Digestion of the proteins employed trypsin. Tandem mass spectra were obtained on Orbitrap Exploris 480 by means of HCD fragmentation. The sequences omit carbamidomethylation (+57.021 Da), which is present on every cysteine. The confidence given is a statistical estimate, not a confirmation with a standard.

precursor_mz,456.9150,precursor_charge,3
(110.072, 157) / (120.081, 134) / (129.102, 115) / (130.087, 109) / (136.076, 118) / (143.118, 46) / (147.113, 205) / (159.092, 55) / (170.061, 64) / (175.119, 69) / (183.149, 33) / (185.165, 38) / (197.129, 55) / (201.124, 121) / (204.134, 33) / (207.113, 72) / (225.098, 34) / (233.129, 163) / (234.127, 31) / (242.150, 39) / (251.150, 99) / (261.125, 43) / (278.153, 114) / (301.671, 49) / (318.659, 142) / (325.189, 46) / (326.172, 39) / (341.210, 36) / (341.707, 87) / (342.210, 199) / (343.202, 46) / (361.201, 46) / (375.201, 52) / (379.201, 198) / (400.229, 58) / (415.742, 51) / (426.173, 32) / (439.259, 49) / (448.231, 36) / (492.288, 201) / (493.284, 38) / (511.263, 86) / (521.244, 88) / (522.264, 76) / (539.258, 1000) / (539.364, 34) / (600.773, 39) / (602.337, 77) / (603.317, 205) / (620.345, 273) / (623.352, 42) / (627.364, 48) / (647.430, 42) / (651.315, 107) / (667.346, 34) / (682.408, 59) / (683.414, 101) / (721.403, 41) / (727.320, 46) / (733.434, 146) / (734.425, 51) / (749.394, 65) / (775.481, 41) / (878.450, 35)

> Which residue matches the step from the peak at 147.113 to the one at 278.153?
Measured gap 131.040 versus residue mass 131.040: a match to methionine (M).

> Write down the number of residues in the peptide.
Number of residues: 13.

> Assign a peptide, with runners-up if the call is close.
IHSSGGPLQITMK, probability 99%

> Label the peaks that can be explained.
{"b(6)": 539.258, "y(5)": 620.345, "y(1)": 147.113, "y(5)-NH3": 603.317, "y(4)": 492.288, "y(3)": 379.201, "Imm-H": 110.072, "y(6)": 733.434, "b(7)(2+)": 318.659, "y(1)-H2O": 129.102, "y(2)": 278.153, "y(1)-NH3": 130.087, "b(2)": 251.150, "b(6)-H2O": 521.244, "a(6)": 511.263, "y(5)-H2O": 602.337, "b(8)": 749.394, "b(8)(2+)": 375.201, "y(7)(2+)": 415.742, "y(5)-H2O(2+)": 301.671, "int(GGPL)": 325.189, "y(2)-NH3": 261.125, "a(8)": 721.403, "int(LQ)": 242.150, "int(HS)": 225.098}

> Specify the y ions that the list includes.
y1, y2, y3, y4, y5, y6 and y7.